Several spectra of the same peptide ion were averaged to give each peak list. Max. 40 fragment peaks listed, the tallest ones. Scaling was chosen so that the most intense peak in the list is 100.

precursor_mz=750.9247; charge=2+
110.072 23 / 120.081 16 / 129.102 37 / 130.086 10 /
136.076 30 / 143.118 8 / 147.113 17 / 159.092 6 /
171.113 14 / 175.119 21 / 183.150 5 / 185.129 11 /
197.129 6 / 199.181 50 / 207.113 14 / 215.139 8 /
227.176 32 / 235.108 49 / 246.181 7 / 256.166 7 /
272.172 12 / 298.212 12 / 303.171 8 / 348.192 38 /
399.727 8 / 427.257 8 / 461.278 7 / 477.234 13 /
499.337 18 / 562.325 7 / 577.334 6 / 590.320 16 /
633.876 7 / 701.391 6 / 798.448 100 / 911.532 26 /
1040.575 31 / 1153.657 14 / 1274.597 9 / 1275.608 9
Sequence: YALLEIPSDKVPR
Match confidence: confident, 99%
Theoretical neutral mass: 1499.8348 Da
Backbone bonds with an ion: 9 of 12
Protein match: Polyphosphate kinase (ppk, P0A7B1)
Residues: 169-181
Stretches of unproven order: Y1-A2, S8-D9, K10-V11
Interpreted peaks: 798.448 [y7+]; 199.181 [internal-LL-CO]; 235.108 [b2+]; 348.192 [b3+]; 227.176 [internal-LL]; 1040.575 [y9+]; 136.076 [imm Y]; 911.532 [y8+]; 175.119 [y1+]; 499.337 [y4+]; 590.320 [b5+]; 1153.657 [y10+]; 207.113 [a2+]; 272.172 [y2+]; 298.212 [internal-ALL]; 185.129 [internal-AL]; 399.727 [y7++]; 427.257 [internal-ALLE]; 562.325 [a5+]; 633.876 [y11++]; 461.278 [b4+]; 577.334 [y10++]; 701.391 [y6+]; 197.129 [internal-VP]

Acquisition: The specimen is from Escherichia coli. MS2 fragmentation method: HCD.